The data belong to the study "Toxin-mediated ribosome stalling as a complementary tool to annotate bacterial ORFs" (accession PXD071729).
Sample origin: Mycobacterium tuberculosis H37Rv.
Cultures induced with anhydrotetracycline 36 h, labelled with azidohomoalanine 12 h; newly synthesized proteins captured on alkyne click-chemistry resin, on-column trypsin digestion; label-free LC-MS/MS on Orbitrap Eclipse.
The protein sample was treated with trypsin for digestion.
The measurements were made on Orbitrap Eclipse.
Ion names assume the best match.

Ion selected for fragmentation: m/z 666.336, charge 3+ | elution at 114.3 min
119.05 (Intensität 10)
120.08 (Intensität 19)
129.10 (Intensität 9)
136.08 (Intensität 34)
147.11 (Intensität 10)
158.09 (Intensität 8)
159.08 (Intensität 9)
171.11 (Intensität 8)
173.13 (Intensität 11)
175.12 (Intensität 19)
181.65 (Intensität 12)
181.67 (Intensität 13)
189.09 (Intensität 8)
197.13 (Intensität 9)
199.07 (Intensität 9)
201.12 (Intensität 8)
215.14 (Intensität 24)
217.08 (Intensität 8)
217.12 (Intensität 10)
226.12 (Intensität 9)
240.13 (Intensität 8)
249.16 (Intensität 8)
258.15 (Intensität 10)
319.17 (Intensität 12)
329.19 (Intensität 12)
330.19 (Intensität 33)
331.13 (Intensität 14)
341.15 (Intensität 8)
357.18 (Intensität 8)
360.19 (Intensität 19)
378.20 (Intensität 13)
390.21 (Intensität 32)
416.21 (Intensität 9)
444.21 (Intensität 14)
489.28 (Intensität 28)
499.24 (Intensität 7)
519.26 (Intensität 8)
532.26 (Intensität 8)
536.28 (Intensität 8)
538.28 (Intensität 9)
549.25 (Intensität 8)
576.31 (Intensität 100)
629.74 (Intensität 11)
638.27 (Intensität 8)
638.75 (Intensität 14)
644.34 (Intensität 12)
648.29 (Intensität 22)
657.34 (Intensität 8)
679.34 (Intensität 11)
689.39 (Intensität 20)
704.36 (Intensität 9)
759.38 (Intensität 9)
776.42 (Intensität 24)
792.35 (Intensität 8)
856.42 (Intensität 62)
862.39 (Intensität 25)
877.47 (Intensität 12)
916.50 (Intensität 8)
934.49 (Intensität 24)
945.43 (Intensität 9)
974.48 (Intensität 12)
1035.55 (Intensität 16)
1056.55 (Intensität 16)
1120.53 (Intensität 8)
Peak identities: 175.12 [y1 +R], 319.17 [y3 +SG], 390.21 [y4 +A], 489.28 [y5 +V], 576.31 [y6 +S], 689.39 [y7 +I], 776.42 [y8 +S], 877.47 [y9 +T], 934.49 [y10 +G], 1035.55 [y11 +T], 217.08 [b2 +DT], 331.13 [b4 +GG], 444.21 [b5 +L], 792.35 [b8 +QGY], 1120.53 [b12], 158.09 [y1-NH3], 916.50 [y10-H2O], 704.36 [y15-H2O^2], 199.07 [b2-H2O], 945.43 [b10-NH3], 189.09 [a2], 416.21 [a5], 159.08 [internal TG], 171.11 [internal GL], 173.13 [internal SI-CO], 197.13 [internal LT-H2O], 201.12 [internal SI], 215.14 [internal LT], 240.13 [internal SVA-H2O], 258.15 [internal SVA], 136.08 [Imm-Y]
Candidates:
1. DTGGLQGYGLTGTSISVASGR, probability 99%
Formula: C83H137N25O32
Theoretical neutral mass: 1995.9861 Da
Intensity explained: 54%
Bonds covered: 14 of 20
Observed mass: 1995.986 Da
Order not fixed by the main ion series: D1-T2, Q6-Y8, G9-L10, S19-G20